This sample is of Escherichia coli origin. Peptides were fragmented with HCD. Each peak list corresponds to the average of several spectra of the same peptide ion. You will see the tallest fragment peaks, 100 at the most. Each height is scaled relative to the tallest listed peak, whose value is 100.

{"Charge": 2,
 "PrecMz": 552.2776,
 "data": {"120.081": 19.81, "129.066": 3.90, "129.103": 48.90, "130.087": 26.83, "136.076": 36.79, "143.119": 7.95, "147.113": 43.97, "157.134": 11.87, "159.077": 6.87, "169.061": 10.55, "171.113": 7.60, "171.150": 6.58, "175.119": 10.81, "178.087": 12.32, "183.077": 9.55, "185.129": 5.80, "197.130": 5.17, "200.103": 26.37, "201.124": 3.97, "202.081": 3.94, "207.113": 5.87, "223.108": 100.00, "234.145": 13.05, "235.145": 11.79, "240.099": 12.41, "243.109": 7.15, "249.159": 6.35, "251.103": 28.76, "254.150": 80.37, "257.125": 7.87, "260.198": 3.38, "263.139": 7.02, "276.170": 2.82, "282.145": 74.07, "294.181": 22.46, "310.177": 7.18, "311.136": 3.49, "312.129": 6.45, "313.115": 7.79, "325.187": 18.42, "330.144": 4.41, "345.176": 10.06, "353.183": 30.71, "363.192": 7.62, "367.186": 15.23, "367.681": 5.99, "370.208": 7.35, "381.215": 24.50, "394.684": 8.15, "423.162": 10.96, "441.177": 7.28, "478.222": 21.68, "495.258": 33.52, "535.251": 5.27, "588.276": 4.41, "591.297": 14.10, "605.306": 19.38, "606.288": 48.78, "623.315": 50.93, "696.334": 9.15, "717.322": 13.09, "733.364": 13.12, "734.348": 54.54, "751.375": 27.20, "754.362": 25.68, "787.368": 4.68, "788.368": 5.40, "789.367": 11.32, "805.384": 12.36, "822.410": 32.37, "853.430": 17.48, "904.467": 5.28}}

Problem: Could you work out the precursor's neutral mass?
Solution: A neutral mass of 1102.541 Da follows from (m/z − 1.00728) × 2.

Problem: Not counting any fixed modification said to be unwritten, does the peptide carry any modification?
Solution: Yes, this peptide has cyclisation to pyroglutamate on Q1.

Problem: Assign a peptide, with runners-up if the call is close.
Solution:
  Q[-17.0265]GIAQQNSFK | 0.99

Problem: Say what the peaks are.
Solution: 120.08 = immonium F, 129.10 = y1-H2O, 130.09 = y1-NH3, 143.12 = internal GI-CO, 147.11 = y1, 157.13 = internal IA-CO, 169.06 = b2, 171.11 = internal GI, 185.13 = internal IA, 200.10 = internal AQ, 202.08 = internal NS, 243.11 = internal QN, 254.15 = a3, 257.13 = internal QQ, 276.17 = y2-H2O, 282.15 = b3, 294.18 = y2, 312.13 = internal QNS-H2O, 325.19 = a4, 330.14 = internal QNS, 353.18 = b4, 367.19 = y6-H2O^2, 367.68 = y6-NH3^2, 370.21 = internal GIAQ, 381.22 = y3, 495.26 = y4, 605.31 = y5-H2O, 606.29 = y5-NH3, 623.32 = y5, 733.36 = y6-H2O, 734.35 = y6-NH3, 751.38 = y6, 805.38 = y7-NH3, 822.41 = y7

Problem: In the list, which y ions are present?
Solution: y1, y2, y3, y4, y5, y6 and y7.

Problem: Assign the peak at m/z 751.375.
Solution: m/z 751.375, ion y6, the last 6 residues (QQNSFK), charge 1+.